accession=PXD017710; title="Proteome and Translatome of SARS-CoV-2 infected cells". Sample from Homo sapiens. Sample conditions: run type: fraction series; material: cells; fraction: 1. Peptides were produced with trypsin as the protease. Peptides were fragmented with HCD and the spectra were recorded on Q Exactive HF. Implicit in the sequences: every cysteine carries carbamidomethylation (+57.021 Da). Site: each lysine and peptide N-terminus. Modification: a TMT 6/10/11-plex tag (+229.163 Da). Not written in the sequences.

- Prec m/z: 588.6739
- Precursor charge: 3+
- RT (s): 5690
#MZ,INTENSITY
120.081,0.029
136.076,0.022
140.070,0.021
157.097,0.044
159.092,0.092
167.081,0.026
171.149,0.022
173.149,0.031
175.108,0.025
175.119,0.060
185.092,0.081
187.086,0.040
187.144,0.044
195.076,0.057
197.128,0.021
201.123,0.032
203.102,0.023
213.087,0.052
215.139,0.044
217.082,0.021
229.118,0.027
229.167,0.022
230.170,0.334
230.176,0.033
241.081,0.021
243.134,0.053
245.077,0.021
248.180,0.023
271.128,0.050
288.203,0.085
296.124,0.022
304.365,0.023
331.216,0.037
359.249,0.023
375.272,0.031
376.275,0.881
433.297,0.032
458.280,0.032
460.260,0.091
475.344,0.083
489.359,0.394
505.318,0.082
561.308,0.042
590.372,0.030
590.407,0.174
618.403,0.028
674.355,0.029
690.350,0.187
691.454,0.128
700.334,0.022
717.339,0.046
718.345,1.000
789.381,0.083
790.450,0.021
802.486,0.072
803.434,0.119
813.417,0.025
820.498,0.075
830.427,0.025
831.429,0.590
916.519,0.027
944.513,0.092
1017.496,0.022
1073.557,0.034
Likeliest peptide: TEEELLETTLK
How sure: secure
Molecular formula: C72[13C]8H136N14[15N]2O27; Theoretical neutral mass: 1762.9970 Da; Mass error: +1.6 ppm; Bond coverage: 9 of 10; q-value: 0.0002; Species: Homo sapiens; Observed mass: 1763.000 Da
Interpreted peaks: 718.345: b4 | 376.275: y1 | 831.429: b5 | 489.359: y2 | 230.170: whole tag | 690.350: a4 | 590.407: y3 | 691.454: y4 | 803.434: a5 | 944.513: b6 | 460.260: b2 | 185.092: int TT-H2O | 820.498: y5 | 802.486: y5-H2O | 243.134: int EL | 215.139: int TL | 187.144: int TL-CO | 561.308: a3 | 331.216: b1 | 1073.557: b7 | 916.519: a6 | 175.108: int TT-CO | 813.417: b5-H2O | 359.249: y1-NH3 | 203.102: int TT | 700.334: b4-H2O | 197.128: int TL-H2O